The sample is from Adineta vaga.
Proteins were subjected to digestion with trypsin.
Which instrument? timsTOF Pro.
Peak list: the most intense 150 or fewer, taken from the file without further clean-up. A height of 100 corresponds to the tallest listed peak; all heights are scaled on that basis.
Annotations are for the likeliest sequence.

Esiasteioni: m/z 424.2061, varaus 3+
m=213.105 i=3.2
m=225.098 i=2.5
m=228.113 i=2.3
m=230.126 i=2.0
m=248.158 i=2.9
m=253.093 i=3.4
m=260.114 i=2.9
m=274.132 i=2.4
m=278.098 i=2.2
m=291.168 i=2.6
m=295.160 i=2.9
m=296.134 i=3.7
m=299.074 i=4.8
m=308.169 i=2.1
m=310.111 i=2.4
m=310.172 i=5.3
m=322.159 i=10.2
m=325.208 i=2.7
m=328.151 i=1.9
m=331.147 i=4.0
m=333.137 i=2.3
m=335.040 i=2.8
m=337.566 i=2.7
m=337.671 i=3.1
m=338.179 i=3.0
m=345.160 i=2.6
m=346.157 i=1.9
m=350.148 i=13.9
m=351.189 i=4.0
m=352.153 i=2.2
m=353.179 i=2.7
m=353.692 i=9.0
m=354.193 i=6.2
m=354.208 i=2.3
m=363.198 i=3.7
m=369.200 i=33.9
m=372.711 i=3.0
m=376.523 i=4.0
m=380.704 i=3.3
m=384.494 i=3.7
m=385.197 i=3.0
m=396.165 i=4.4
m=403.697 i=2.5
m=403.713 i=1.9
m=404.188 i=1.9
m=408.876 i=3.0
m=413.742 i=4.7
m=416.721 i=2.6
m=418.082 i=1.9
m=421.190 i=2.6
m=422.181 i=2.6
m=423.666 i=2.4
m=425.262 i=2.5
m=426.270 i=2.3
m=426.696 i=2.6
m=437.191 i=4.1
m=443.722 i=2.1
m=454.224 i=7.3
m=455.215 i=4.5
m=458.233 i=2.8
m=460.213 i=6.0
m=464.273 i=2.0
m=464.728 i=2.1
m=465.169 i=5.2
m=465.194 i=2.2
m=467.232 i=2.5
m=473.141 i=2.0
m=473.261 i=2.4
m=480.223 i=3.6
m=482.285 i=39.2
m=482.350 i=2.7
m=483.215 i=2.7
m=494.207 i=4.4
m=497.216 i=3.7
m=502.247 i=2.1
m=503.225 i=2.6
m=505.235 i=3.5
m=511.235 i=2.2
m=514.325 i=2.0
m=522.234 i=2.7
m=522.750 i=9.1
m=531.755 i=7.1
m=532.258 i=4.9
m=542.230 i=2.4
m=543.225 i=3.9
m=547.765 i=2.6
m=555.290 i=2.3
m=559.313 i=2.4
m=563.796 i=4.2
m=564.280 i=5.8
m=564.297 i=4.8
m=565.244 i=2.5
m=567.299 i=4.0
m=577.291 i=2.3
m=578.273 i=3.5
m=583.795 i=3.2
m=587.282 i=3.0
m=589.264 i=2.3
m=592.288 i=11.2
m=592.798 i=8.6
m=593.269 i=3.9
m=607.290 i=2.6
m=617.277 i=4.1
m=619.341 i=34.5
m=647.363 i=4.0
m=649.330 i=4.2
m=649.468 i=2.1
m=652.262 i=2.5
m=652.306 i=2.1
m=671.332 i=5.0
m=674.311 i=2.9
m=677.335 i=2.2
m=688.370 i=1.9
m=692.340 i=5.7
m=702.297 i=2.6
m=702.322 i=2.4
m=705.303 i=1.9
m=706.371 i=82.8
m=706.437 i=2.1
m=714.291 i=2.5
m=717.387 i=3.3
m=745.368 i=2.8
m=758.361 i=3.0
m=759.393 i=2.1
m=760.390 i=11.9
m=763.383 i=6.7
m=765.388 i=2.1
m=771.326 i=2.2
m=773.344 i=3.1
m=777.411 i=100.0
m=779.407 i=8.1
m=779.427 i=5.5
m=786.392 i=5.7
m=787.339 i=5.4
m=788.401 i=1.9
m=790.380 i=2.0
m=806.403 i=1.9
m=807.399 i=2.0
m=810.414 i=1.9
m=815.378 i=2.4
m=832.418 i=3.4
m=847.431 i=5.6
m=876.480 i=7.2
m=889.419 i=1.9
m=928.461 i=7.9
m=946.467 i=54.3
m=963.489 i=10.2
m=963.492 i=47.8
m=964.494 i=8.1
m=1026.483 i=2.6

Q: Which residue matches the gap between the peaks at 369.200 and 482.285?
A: Difference 113.085, in line with leucine or isoleucine (L/I) (residue mass 113.084).

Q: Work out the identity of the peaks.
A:
369.20 y3
482.29 y4
619.34 y5
310.17 y5²⁺
706.37 y6
353.69 y6²⁺
777.41 y7
963.49 y8
592.29 y10²⁺
494.21 b4
565.24 b5
480.22 b9²⁺
351.19 y3-H2O
464.27 y4-H2O
688.37 y6-H2O
759.39 y7-H2O
760.39 y7-NH3
946.47 y8-NH3
771.33 b7-H2O
225.10 internal SH
296.13 internal ASH
350.15 internal YW
421.19 internal YWA
354.19 y6²⁺ iso1
964.49 y8 iso1

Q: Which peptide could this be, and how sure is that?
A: SGYWASHLGHR
Chance of being right: 99%

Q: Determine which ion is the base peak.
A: The ion observed at m/z 777.411 is y7. It represents the last 7 residues (ASHLGHR), charge 1+.

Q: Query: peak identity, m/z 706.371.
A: Ion: y6. m/z: 706.371. Corresponds to the last 6 residues (SHLGHR), charge 1+.

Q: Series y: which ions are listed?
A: y3, y4, y5, y6, y7, y8 and y10.

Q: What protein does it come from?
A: PHD-type domain-containing protein (XAT740_LOCUS17707, A0A814N4J9, Adineta ricciae), residues 2564 to 2574 (shared; other genes: 9).